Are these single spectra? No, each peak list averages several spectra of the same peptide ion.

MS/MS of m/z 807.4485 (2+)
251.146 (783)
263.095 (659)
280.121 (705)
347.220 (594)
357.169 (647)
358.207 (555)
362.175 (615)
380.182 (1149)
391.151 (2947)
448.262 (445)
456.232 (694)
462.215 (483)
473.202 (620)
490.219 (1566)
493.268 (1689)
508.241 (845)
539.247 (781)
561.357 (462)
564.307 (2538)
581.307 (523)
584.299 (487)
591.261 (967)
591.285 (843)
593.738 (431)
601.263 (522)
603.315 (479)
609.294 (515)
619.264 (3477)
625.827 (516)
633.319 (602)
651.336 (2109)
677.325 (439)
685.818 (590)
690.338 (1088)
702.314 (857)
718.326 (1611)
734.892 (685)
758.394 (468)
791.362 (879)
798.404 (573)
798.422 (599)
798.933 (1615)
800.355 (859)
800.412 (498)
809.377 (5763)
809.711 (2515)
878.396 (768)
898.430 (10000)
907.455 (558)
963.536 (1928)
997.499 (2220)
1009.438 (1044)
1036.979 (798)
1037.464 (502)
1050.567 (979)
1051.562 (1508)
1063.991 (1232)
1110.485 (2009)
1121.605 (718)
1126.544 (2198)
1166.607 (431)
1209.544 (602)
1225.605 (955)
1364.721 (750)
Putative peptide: HLELASPGTFLTISK
Confidence: 0.99
Modifications: none; Chemical formula: C74H120N18O22; Calculated mass: 1612.8825 Da; Matched intensity: 22%; Bonds covered: 8 of 14; Order not shown by the fragments: H1-L2, P7-F10, I13-K15
Fragment matches: 251.146: b_2 | 347.220: y_3 | 362.175: b_3-H2O | 380.182: b_3 | 448.262: y_4 | 493.268: b_4 | 561.357: y_5 | 564.307: b_5 | 633.319: b_6-H2O | 651.336: b_6 | 798.422: parent-H2O 2+ | 798.933: parent-NH3 2+ | 963.536: y_9 | 1050.567: y_10 | 1121.605: y_11 | 1166.607: b_11

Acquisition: Sampled organism(s): Zea mays. Method used for fragmentation: CID.